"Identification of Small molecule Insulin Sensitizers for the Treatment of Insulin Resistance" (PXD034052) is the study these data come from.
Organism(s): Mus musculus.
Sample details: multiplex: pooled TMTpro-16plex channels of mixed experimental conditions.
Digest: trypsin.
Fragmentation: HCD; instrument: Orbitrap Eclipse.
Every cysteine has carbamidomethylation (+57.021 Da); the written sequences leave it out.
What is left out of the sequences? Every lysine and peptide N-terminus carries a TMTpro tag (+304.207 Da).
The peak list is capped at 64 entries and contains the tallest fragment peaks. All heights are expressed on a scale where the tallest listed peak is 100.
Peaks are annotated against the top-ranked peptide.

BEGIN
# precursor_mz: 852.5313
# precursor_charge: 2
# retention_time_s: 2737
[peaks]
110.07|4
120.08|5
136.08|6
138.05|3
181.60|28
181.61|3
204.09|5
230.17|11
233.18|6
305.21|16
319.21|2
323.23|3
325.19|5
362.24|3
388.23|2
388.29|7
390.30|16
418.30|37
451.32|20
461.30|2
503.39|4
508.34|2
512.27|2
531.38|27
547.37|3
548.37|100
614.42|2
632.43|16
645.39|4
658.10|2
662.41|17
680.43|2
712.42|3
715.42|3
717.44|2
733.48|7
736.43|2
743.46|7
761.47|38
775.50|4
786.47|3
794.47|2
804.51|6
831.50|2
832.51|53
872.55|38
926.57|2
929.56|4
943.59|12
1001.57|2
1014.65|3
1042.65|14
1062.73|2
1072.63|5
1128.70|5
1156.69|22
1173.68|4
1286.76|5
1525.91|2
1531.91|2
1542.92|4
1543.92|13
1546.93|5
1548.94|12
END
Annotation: 451.32 = y1+, 548.37 = y2+, 662.41 = y3+, 775.50 = y4+, 872.55 = y5+, 943.59 = y6+, 1072.63 = y7+, 1173.68 = y8+, 1286.76 = y9+, 418.30 = b1+, 531.38 = b2+, 632.43 = b3+, 761.47 = b4+, 832.51 = b5+, 929.56 = b6+, 1042.65 = b7+, 1156.69 = b8+, 645.39 = y3-NH3+, 926.57 = y6-NH3+, 614.42 = b3-H2O+, 743.46 = b4-H2O+, 390.30 = a1+, 503.39 = a2+, 733.48 = a4+, 804.51 = a5+, 1014.65 = a7+, 1128.70 = a8+, 325.19 = PLN internal, 305.21 = whole tag
Candidate: LLTEAPLNPK
Posterior probability: 99%
Explained intensity: 75% | Residues the ladder does not order: none